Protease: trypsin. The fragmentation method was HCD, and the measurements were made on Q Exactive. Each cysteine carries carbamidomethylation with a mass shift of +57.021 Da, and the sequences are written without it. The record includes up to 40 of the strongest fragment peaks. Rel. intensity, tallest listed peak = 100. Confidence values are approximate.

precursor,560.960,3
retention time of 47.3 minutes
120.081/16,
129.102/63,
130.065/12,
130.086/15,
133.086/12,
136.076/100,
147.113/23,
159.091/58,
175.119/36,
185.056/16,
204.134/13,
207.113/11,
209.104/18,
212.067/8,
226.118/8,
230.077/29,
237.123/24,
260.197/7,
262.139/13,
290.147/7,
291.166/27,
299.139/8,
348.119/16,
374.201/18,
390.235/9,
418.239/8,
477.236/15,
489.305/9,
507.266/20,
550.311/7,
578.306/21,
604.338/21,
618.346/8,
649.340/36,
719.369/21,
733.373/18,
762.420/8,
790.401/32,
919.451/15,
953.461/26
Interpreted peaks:
mz,ion
129.102,y1-H2O
130.086,y1-NH3
147.113,y1
159.091,W immonium
209.104,b2
262.139,y2
390.235,y3
489.305,y4
507.266,b5
550.311,a6
578.306,b6
618.346,y5
649.340,b7
733.373,y6
762.420,b8
919.451,y7
Leading candidate: HALQGAALWDEVKDK, 99%
PTMs: none | Chemical formula: C75H117N21O23 | Theoretical neutral mass: 1679.8631 Da | Matched intensity: 41% | Measured neutral mass: 1679.858 Da | Residues the ladder does not order: H1-A2, L3-G5